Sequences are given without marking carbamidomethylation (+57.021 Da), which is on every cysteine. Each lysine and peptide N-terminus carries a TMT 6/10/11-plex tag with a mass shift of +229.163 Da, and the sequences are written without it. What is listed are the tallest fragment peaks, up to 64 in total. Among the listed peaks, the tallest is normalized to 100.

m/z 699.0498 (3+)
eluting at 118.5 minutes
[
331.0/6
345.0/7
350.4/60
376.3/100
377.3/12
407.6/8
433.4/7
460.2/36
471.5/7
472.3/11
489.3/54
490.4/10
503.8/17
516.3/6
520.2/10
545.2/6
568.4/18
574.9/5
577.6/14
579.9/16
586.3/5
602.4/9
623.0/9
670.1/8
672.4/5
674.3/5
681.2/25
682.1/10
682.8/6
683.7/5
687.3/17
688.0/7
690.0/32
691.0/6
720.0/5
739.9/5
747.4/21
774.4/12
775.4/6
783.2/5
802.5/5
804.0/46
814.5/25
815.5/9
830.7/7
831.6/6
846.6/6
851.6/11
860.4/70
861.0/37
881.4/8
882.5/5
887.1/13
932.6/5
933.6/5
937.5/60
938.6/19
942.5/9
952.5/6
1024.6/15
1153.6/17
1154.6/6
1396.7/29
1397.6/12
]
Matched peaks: [(350.4, "y4++"), (376.3, "y1"), (377.3, "y1 13C"), (472.3, "b2"), (489.3, "y2"), (490.4, "y2 13C"), (503.8, "b7-H2O++"), (568.4, "b8-H2O++ or b3-H2O"), (577.6, "b8++"), (579.9, "y8++"), (586.3, "b3"), (602.4, "y3"), (690.0, "b10-H2O++"), (747.4, "b11++"), (774.4, "b5"), (775.4, "b5 13C"), (804.0, "b12++"), (814.5, "y5"), (815.5, "y5 13C"), (851.6, "b13-H2O++"), (860.4, "b13++"), (937.5, "b6"), (938.6, "b6 13C"), (942.5, "y6"), (1024.6, "b7"), (1153.6, "b8"), (1154.6, "b8 13C"), (1396.7, "b10"), (1397.6, "b10 13C")]
Candidate: ELNSTYSEQDPLLK
Certainty: 99%
Lower-ranked matches: none
Calculated mass: 2094.1250 Da
Mass error: +1.2 ppm
Intensity explained: 70%
Bond coverage: 11 of 13
Taxon: Homo sapiens
Order not shown by the fragments: E1-L2, S4-T5

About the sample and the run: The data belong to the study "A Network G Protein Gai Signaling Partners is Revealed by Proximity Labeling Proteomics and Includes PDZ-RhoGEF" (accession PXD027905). The biological source of the sample is Homo sapiens. Proteins were cut into peptides with trypsin. Spectra were recorded on Orbitrap Fusion using CID fragmentation. Fragment masses are of low resolution, good to about 0.5 m/z.